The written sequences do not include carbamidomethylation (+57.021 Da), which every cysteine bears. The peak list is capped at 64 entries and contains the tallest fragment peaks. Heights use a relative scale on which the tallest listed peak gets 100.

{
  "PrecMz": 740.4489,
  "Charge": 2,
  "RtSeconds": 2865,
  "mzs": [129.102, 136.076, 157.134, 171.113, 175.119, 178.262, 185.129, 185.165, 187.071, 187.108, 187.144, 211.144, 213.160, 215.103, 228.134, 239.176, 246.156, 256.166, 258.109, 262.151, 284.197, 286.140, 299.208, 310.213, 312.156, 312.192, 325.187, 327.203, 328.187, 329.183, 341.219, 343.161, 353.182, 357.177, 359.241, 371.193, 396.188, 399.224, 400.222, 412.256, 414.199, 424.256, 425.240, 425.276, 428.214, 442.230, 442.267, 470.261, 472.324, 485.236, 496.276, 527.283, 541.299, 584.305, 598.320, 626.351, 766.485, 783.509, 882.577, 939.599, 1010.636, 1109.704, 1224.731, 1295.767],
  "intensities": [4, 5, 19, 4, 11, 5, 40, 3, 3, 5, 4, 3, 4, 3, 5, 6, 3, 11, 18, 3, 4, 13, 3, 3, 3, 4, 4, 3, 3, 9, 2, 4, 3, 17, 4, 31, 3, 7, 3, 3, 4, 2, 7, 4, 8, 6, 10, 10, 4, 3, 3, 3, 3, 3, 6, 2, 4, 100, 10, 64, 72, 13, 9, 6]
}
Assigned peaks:
- y1, 175.119
- y2, 246.156
- y3, 359.241
- y4, 472.324
- y7, 783.509
- y8, 882.577
- y9, 939.599
- y10, 1010.636
- y11, 1109.704
- y12, 1224.731
- y13, 1295.767
- b2, 185.129
- b3, 256.166
- b4, 371.193
- b5, 470.261
- b6, 541.299
- b7, 598.320
- y7-NH3, 766.485
- b4-H2O, 353.182
- a2, 157.134
- a5, 442.267
- int VA, 171.113
- int AD, 187.071
- int DV-CO, 187.108
- int DV, 215.103
- int VAG, 228.134
- int AAD, 258.109
- int ADV, 286.140
- int PTI, 312.192
- int AGVP, 325.187
- int VAGV, 327.203
- int DVAG, 343.161
- int AADV, 357.177
- int PTII, 425.276
First choice: LAADVAGVPTIILAR
Posterior probability: 99%
Mods: none | Matched intensity: 81% | Bonds covered: 11 of 14 | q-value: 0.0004

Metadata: The protease here was trypsin. Instrument: Orbitrap Fusion Lumos, HCD.